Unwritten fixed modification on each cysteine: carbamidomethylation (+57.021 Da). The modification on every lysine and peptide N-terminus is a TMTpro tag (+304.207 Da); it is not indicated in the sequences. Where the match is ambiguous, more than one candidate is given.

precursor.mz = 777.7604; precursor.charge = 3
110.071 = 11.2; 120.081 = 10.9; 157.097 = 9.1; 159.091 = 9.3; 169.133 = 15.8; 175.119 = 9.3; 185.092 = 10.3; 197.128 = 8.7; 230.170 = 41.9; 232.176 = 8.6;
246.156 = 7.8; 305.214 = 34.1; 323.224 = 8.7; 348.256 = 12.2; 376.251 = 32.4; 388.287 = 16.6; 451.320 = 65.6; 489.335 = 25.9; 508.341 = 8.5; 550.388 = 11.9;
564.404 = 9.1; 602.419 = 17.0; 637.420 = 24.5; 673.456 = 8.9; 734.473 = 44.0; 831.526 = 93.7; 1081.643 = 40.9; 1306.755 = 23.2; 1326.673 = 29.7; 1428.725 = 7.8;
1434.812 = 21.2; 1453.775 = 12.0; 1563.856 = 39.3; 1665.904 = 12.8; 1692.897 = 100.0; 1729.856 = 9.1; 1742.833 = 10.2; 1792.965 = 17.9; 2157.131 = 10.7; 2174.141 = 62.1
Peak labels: {"451.320": "y1", "508.341": "y2", "1428.725": "y12", "1729.856": "y15", "376.251": "b1", "489.335": "b2", "602.419": "b3", "673.456": "b4", "348.256": "a1", "305.214": "tag ion"}
Proposed peptides:
1. ALLATETPEASAPGTSGK with a sodium ion in place of a proton (+21.982 Da) (unlocalised) (40%)

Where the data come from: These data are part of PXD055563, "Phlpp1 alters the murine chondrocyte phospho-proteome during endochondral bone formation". Species: Mus musculus. Conditions of this sample: material: chondrocytes; extract: total protein (unenriched); fraction: 06. Peptides were produced with trypsin as the protease. Data acquired on Orbitrap Fusion Lumos.